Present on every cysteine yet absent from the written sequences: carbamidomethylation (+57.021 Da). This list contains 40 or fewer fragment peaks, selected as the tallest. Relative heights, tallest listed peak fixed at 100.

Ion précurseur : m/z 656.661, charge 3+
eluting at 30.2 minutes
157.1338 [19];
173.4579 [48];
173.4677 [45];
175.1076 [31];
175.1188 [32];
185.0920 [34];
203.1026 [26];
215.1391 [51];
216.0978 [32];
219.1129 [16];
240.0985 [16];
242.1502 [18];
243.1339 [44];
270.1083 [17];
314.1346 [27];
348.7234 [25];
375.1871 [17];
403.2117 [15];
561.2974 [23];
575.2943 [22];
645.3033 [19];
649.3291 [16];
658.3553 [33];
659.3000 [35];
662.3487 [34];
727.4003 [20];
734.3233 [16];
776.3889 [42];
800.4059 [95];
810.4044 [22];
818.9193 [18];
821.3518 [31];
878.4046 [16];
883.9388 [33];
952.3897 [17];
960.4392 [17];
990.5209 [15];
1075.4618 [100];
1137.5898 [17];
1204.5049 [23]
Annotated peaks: y1 +R 175.1188; y5 561.2974; y6 +T 662.3487; y7 +N 776.3889; y9 +TI 990.5209; y10 +F 1137.5898; y15²⁺ 818.9193; b2 +TT 203.1026; y15-NH3²⁺ 810.4044; b2-H2O 185.0920; b3-H2O 314.1346; b9-H2O 960.4392; b12-NH3²⁺ 645.3033; a2 175.1076
Peptide call: TTEQEGGKFTINTGDTIR
P(correct): 90%
Alternatives: none in contention
Chemical formula: C82H134N24O32
Bond coverage: 8 of 17
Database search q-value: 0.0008
Observed mass: 1966.961 Da
Residues whose order the peaks leave open: Q4-K8, T10-I11, G14-I17

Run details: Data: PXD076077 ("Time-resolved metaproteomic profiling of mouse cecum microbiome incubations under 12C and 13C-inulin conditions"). The proteins had been digested by trypsin. Instrument: Orbitrap Fusion (fragmentation by HCD).